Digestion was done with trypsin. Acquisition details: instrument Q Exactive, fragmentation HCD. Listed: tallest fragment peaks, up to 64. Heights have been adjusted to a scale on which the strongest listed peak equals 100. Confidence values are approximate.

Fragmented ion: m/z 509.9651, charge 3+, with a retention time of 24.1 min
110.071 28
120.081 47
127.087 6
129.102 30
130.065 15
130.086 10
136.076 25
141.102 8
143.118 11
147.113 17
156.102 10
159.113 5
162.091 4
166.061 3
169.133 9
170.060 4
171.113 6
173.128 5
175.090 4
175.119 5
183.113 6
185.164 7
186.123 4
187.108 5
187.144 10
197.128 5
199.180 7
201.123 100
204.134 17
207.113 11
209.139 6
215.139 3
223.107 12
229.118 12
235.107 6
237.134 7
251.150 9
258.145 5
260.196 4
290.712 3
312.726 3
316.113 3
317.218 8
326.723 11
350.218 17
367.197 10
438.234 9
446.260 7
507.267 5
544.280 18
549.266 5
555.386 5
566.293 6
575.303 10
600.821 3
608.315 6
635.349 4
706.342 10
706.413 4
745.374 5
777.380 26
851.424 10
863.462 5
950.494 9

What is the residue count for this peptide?
The peptide has 14 residues.

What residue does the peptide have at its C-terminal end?
K (lysine).

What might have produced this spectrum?
VKLITPVAMEEGLK
Confidence in the match: very high, 99%

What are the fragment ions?
- 129.10: y1-H2O
- 777.38: y7
- 147.11: y1
- 326.72: b6^2
- 130.09: y1-NH3
- 706.34: y6
- 575.30: y5
- 317.22: y3
- 446.26: y4
- 555.39: b5
- 159.11: y3^2
- 260.20: y2